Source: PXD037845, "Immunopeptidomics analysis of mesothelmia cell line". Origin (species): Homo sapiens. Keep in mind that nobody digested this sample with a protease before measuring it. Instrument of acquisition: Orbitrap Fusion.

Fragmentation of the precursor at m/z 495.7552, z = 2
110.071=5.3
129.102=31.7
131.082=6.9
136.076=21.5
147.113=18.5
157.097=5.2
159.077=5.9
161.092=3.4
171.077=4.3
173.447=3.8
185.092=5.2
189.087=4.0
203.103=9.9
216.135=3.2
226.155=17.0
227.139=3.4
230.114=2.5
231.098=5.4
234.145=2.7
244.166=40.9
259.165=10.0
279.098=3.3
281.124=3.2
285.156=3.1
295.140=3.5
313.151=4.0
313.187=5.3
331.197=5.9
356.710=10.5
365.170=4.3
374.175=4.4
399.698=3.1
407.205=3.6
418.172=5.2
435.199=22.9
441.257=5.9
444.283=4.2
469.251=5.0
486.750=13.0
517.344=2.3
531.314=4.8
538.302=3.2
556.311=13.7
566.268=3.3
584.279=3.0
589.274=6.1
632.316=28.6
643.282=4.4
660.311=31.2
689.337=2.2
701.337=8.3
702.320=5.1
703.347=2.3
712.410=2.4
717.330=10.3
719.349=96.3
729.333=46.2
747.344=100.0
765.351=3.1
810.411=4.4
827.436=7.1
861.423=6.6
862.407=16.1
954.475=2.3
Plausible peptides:
1. YDRPGASPK, high, 99%
Calculated mass: 989.4930 Da
Source protein: Nuclear pore complex protein Nup160 (NUP160, Q12769)
Position in protein: 1151-1159
Organism: Homo sapiens
Precursor neutral mass: 989.496 Da
Stretches of unproven order: P4-G5
Peak annotations:
m/z 129.102: y1-H2O
m/z 131.082: AS-CO internal
m/z 136.076: immonium Y
m/z 147.113: y1
m/z 157.097: SP-CO internal
m/z 159.077: AS internal
m/z 185.092: SP internal
m/z 226.155: y2-H2O
m/z 227.139: y2-NH3
m/z 244.166: y2
m/z 279.098: b2
m/z 295.140: b5^2+
m/z 313.151: PGAS internal
m/z 313.187: y3-H2O
m/z 331.197: y3
m/z 356.710: y7^2+
m/z 365.170: b7-H2O^2+
m/z 374.175: b7^2+
m/z 407.205: a3
m/z 418.172: b3-NH3
m/z 435.199: b3
m/z 486.750: precursor-H2O^2+
m/z 538.302: y6-H2O
m/z 556.311: y6
m/z 589.274: b5
m/z 632.316: a6
m/z 643.282: b6-NH3
m/z 660.311: b6
m/z 712.410: y7
m/z 719.349: a7
m/z 729.333: b7-H2O
m/z 747.344: b7
m/z 810.411: y8-NH3
m/z 827.436: y8